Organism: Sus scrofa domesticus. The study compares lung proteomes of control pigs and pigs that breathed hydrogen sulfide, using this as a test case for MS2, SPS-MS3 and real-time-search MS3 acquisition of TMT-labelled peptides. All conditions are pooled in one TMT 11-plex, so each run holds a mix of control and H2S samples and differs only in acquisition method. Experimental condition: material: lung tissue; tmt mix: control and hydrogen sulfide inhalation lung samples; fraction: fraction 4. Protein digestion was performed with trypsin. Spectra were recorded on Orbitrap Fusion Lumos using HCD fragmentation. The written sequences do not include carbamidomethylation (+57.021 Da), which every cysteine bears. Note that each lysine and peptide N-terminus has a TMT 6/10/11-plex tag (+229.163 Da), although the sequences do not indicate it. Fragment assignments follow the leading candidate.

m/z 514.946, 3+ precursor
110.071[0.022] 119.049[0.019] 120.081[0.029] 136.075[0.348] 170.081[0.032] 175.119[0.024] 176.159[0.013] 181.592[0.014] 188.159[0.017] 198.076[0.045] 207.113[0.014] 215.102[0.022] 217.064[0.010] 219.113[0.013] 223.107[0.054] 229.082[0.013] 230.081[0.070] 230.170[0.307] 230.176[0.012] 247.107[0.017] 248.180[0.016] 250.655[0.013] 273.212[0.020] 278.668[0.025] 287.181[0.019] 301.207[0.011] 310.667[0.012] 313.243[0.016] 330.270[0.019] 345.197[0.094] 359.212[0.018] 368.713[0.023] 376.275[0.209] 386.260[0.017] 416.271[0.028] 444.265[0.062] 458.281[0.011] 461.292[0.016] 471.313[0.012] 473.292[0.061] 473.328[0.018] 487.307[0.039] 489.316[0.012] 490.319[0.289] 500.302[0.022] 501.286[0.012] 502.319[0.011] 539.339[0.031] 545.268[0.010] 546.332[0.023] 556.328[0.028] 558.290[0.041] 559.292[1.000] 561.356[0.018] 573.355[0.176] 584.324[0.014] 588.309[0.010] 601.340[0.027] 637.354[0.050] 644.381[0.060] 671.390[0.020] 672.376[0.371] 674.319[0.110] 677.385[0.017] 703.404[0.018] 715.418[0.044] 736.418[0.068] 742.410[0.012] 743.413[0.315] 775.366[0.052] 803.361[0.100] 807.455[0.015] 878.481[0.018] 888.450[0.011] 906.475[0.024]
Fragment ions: 376.275 -> y1 +K, 490.319 -> y2 +N, 637.354 -> y3 +M[+15.9949], 345.197 -> b1 +D, 444.265 -> b2 +V, 559.292 -> b3 +D, 672.376 -> b4 +I, 743.413 -> b5 +A, 906.475 -> b6 +Y, 473.292 -> y2-17, 573.355 -> y3-64, 310.667 -> y3-17(2+), 736.418 -> y4-64, 807.455 -> y5-64, 416.271 -> a2, 644.381 -> a4, 715.418 -> a5, 878.481 -> a6, 215.102 -> int(VD), 136.075 -> imm Y, 230.170 -> tag ion
Suggested sequence: DVDIAYM[+15.9949]NK, probability 99%
Mods: oxidation on M7
Formula: C62[13C]8H113N13[15N]2O21S
Calculated mass: 1541.8165 Da
Explained intensity: 73%
Cleavages seen: 8 of 8
Observed mass: 1541.816 Da
Residues whose order the peaks leave open: none